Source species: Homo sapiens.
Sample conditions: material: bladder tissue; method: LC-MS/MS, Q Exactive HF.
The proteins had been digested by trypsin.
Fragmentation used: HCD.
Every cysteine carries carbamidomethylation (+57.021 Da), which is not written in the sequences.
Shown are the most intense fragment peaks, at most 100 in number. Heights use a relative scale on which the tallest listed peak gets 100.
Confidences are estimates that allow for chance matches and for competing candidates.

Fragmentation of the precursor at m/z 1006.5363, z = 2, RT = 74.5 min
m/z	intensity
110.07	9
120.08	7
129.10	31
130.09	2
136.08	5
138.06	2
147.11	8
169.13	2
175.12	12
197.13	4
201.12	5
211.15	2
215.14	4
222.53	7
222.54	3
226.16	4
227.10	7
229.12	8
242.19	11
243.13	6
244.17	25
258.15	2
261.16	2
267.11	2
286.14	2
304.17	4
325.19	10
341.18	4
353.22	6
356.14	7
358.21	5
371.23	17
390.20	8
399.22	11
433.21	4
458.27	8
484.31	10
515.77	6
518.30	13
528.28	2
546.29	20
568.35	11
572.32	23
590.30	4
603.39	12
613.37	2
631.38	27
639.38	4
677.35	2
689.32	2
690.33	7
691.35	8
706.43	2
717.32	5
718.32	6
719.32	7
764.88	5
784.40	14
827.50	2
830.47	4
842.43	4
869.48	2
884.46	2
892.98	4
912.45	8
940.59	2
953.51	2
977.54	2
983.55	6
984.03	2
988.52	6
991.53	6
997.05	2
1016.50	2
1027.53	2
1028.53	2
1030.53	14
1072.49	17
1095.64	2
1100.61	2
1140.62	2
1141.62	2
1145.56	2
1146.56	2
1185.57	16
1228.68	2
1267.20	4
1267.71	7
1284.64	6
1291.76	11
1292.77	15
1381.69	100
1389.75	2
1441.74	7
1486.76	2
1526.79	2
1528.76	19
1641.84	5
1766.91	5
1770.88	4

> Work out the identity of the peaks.
y1: 175.12
y4: 458.27
y5: 572.32
y7: 784.40
y8: 912.45
y9: 1072.49
y10: 1185.57
y11: 1284.64
y12: 1381.69
y12^2: 691.35
y13: 1528.76
y13^2: 764.88
y14: 1641.84
y15: 1770.88
b2: 242.19
b3: 371.23
b4: 484.31
b5: 631.38
b7: 827.50
b8: 940.59
b9: 1100.61
b10: 1228.68
b3-18: 353.22
b5-18: 613.37
a5: 603.39
int. PV-28: 169.13
int. PV: 197.13
int. EL-28: 215.14
int. EL: 243.13
int. KE: 258.15
int. LF: 261.16
int. ELF: 390.20
int. KELF: 518.30
immonium F: 120.08

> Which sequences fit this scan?
LKELFPVLCQPDNPSVR
Confidence: very strong, 99%